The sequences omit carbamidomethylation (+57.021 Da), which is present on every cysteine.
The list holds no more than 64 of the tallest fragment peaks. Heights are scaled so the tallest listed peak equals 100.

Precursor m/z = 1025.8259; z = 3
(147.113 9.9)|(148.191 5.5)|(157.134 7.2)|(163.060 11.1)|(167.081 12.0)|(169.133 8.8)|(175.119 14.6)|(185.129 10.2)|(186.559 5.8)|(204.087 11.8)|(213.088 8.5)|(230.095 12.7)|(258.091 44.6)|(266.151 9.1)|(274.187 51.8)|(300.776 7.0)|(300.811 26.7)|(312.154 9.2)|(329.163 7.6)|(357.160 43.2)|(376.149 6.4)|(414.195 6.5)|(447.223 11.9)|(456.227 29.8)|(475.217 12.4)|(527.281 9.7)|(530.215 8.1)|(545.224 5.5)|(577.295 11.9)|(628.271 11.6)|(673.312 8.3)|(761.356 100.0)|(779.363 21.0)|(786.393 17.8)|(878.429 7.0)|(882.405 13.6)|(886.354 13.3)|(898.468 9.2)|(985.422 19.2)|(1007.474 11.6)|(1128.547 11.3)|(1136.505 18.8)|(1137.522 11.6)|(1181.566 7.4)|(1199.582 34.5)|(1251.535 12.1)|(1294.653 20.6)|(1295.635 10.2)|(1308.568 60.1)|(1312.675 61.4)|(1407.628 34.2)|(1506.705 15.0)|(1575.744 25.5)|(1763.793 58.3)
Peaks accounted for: 175.119 is y1, 274.187 is y2, 577.295 is y5, 779.363 is y6, 878.429 is y7, 1007.474 is y8, 1136.505 is y9, 1251.535 is y10, 1308.568 is y11, 1407.628 is y12, 1506.705 is y13, 1763.793 is y15, 882.405 is y15(2+), 185.129 is b2, 414.195 is b4, 527.281 is b5, 898.468 is b8, 1128.547 is b10, 1199.582 is b11, 1312.675 is b12, 761.356 is y6-18, 1181.566 is b11-18, 1294.653 is b12-18, 1295.635 is b12-17, 157.134 is a2, 230.095 is int. PC-28, 258.091 is int. PC, 357.160 is int. PCV, 456.227 is int. PCVV, 628.271 is int. PCVVGD
Best candidate: ALNDLKDQTEAIPCVVGDEEVW[+15.9949]TSDVR (confidence 0.90)
Formula: C130H207N35O49S
Error: +1.8 ppm
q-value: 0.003
Precursor neutral mass: 3074.456 Da
Order not shown by the fragments: A1-L2, N3-D4, K6-Q8, T9-E10, P13-C14, T23-D25

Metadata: The sample is from Rattus norvegicus. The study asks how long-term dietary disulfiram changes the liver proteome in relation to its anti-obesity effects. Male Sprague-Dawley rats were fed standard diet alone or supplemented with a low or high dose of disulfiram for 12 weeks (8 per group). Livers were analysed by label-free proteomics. Conditions of this sample: strain: Sprague-Dawley; material: liver; treatment: disulfiram; dose: 100 mg/kg body weight; medium: standard diet; time: 12 weeks. The sample was digested using trypsin. MS/MS on Q Exactive, fragmentation by HCD.